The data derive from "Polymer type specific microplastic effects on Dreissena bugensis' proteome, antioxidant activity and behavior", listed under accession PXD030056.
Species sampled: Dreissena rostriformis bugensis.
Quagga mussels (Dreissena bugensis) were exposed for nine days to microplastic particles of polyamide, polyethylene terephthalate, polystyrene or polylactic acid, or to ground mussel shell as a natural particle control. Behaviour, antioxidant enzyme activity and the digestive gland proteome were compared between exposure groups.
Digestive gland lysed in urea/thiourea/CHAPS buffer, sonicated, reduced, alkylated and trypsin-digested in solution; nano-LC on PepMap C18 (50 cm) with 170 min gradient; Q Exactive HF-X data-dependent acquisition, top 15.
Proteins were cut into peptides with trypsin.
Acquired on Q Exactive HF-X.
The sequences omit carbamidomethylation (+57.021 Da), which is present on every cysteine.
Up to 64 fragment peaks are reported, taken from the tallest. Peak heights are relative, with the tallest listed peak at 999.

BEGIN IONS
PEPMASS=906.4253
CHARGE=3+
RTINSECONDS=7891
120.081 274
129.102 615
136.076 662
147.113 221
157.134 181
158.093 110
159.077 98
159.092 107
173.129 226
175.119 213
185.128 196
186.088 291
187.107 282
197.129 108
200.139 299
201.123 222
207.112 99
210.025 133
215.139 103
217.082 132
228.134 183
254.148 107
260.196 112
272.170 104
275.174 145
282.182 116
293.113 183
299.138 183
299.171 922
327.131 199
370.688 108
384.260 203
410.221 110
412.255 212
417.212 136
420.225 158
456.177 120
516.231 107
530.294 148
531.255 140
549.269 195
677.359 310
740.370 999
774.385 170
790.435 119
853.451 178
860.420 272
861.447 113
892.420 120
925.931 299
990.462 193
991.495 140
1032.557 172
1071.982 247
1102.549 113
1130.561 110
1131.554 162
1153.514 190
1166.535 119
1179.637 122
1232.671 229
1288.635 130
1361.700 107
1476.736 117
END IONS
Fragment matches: y1 +K at 147.113, y2 +L at 260.196, y3 +C at 420.225, y4 +E at 549.269, y5 +K at 677.359, y6 +I at 790.435, y8 +NQ at 1032.557, y10 +SL at 1232.671, y11 +E at 1361.700, y12 +D at 1476.736, y13++ +A at 774.385, y15++ +GD at 860.420, y16++ +M at 925.931, y17++ +E at 990.462, y18++ +Y at 1071.982, y19++ +Y at 1153.514, b2 +LA at 185.128, b3 +N at 299.171, b4 +L at 412.255, y1-H2O at 129.102, y4-H2O at 531.255, a2 at 157.134, a4 at 384.260, internal AN-CO at 158.093, internal SL-CO at 173.129, internal AN at 186.088, internal NL-CO at 200.139, internal SL at 201.123, internal ES at 217.082, internal NL at 228.134, internal YE at 293.113, internal YY-CO at 299.138, internal YY at 327.131, internal YYE at 456.177, Y immonium at 136.076
Sequences that fit:
1. LANLYYEMGDADESLNQIKECLK, probability 0.90
Modified residues: only the fixed ones; Molecular formula: C117H185N29O41S2; Calculated monoisotopic mass: 2716.2724 Da; Precursor error: -6.7 ppm; Share of listed intensity explained: 64%; Cleavages seen: 18 of 22; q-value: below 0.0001; Protein match: J domain-containing protein (DPMN_133237, A0A9D4FWL6); Stretches of unproven order: L1-A2, G9-D10, S14-L15, N16-Q17